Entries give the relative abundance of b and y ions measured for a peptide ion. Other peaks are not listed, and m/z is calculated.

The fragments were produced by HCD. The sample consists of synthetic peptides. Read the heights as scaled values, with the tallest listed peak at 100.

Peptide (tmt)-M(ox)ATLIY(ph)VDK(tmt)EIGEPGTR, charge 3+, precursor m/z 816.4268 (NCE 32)
175.119=2 "y(1)"
377.206=1 "b(1)"
430.241=14 "y(4)"
608.348=17 "y(9)++"
616.305=2 "y(6)"
729.389=2 "y(7)"
775.459=1 "b(5)"
795.424=100 "b(9)++"
836.911=1 "y(12)++"
859.946=2 "b(10)++"
893.453=1 "y(13)++"
916.488=1 "b(11)++"
949.995=2 "y(14)++"
1000.519=2 "y(15)++"
1009.520=5 "b(13)++"
1036.037=2 "y(16)++"
1232.583=1 "b(8)"

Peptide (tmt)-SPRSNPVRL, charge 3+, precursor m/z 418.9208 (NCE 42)
132.102=4 "y(1)"
242.666=5 "y(4)++"
285.682=17 "b(3)++"
288.203=6 "y(2)"
317.202=54 "b(1)"
329.198=5 "b(4)++"
386.219=100 "b(5)++"
387.271=8 "y(3)"
434.746=10 "b(6)++"
469.780=5 "y(8)++"
484.324=27 "y(4)"
598.367=6 "y(5)"
657.388=5 "b(4)"
685.399=11 "y(6)"

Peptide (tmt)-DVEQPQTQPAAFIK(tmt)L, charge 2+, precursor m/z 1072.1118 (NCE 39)
345.197=100 "b(1)"
444.266=42 "b(2)"
489.360=49 "y(2)"
573.308=99 "b(3)"
602.444=21 "y(3)"
701.367=77 "b(4)"
749.512=19 "y(4)"
798.419=5 "b(5)"
820.549=12 "y(5)"
891.586=3 "y(6)"
926.478=10 "b(6)"
988.639=35 "y(7)"
1006.565=1 "b(14)++"
1027.526=7 "b(7)"
1116.698=3 "y(8)"
1155.584=9 "b(8)"
1217.745=3 "y(9)"
1323.674=1 "b(10)"
1394.711=1 "b(11)"
1442.857=6 "y(11)"

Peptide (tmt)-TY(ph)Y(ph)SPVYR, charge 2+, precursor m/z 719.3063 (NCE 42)
175.119=100 "y(1)"
331.218=21 "b(1)"
338.182=63 "y(2)"
437.251=5 "y(3)"
534.303=33 "y(4)"
574.248=22 "b(2)"
621.336=11 "y(5)"
817.277=8 "b(3)"
864.365=5 "y(6)"
904.309=23 "b(4)"
1001.362=2 "b(5)"
1100.430=5 "b(6)"
1107.395=3 "y(7)"

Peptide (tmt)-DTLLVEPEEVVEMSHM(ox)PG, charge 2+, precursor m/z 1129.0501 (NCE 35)
173.092=4 "y(2)"
320.127=7 "y(3)"
345.197=14 "b(1)"
446.245=13 "b(2)"
457.186=6 "y(4)"
559.329=25 "b(3)"
672.413=43 "b(4)"
771.481=60 "b(5)"
900.524=100 "b(6)"
969.490=7 "b(15)++"
1043.008=16 "b(16)++"
1255.662=19 "b(9)"
1354.730=21 "b(10)"
1453.799=13 "b(11)"
1582.841=9 "b(12)"
1800.914=4 "b(14)"